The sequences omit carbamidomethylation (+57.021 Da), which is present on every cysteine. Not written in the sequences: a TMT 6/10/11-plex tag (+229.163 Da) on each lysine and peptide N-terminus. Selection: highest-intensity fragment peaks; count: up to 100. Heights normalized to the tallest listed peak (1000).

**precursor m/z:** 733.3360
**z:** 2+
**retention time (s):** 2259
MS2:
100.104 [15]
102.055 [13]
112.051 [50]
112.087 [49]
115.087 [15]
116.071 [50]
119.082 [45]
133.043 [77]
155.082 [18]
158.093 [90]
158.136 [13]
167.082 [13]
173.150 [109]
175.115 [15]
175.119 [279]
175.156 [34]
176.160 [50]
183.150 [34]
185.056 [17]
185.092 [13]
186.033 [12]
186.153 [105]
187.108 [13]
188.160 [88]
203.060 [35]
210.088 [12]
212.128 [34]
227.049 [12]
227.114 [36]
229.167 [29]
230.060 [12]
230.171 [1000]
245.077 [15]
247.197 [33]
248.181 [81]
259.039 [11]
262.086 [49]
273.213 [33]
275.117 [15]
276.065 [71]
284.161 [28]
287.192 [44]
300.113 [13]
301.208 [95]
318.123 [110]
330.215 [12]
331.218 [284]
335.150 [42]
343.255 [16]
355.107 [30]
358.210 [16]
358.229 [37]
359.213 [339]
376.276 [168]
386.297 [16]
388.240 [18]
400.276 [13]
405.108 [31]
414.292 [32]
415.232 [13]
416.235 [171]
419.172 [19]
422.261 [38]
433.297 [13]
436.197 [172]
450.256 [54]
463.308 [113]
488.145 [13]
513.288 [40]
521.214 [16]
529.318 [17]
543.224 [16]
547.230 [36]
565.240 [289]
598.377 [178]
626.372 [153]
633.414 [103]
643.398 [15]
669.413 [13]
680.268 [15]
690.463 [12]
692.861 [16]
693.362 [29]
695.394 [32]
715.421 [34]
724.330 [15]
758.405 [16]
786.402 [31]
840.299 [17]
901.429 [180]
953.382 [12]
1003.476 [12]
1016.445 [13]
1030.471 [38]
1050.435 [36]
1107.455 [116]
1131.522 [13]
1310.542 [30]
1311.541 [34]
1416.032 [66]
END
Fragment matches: {"immonium E": 102.06, "immonium R-NH3": 112.09, "immonium C(cam)": 133.04, "y1-NH3": 158.09, "y1": 175.12, "tag ion": 230.17, "y2-NH3": 318.12, "a1": 331.22, "y2": 335.15, "b1": 359.21, "a2": 388.24, "CDE internal": 405.11, "b2": 416.24, "y3-NH3": 419.17, "y3": 436.20, "b3": 513.29, "y4-H2O": 547.23, "y4": 565.24, "a4": 598.38, "b4": 626.37, "y5": 680.27, "precursor-H2O 2+": 724.33, "a5": 758.41, "b5": 786.40, "y6": 840.30, "b6": 901.43, "y7": 953.38, "b7": 1030.47, "y8": 1050.44, "y9": 1107.46, "b8": 1131.52}
Matches:
  EGPLCDETCR (99%)
Modified residues: only the fixed ones | Elemental formula: C55[13C]4H97N16[15N]O22S2 | Monoisotopic mass: 1464.6540 Da | Error: +2.3 ppm | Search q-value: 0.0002 | Observed mass: 1464.657 Da | Stretches of unproven order: none

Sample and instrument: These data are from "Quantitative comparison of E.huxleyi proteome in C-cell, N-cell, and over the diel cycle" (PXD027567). The sample was obtained from Emiliania huxleyi. Proteolytic enzyme: trypsin. These are HCD spectra acquired on Q Exactive HF.